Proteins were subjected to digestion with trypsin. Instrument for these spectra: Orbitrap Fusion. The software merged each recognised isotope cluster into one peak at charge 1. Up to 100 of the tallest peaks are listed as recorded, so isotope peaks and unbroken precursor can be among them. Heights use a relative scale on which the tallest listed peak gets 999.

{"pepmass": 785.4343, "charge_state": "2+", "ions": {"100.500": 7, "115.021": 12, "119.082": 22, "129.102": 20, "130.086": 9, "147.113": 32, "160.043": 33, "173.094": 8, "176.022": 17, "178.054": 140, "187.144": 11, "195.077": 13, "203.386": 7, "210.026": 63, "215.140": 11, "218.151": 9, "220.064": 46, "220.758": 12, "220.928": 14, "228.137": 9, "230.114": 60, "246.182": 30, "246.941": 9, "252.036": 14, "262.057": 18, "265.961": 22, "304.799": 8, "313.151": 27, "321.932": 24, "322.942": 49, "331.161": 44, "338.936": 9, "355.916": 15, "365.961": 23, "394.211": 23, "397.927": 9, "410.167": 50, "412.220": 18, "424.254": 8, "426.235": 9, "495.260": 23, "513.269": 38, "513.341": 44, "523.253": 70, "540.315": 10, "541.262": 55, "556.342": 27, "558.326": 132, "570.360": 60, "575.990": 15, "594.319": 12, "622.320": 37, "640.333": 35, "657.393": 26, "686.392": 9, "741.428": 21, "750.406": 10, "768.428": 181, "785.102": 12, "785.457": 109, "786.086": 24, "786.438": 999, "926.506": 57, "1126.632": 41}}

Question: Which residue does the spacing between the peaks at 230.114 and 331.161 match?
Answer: They sit 101.047 apart, and that matches threonine (T) (residue mass 101.048).

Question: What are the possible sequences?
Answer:
* TQTISLGQGQGPIAAK (almost certain)

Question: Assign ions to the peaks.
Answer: 230.114 is b2, 926.506 is y10, 331.161 is b3, 1126.632 is y12, 513.269 is b5-H2O, 147.113 is y1, 556.342 is y6, 313.151 is b3-H2O, 741.428 is y8, 129.102 is y1-H2O, 130.086 is y1-NH3, 426.235 is b4-H2O, 218.151 is y2

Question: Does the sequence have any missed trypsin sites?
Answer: No missed sites.

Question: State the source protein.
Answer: Dynein axonemal heavy chain 3 (DNAH3, Q8TD57), residues 3549 to 3564.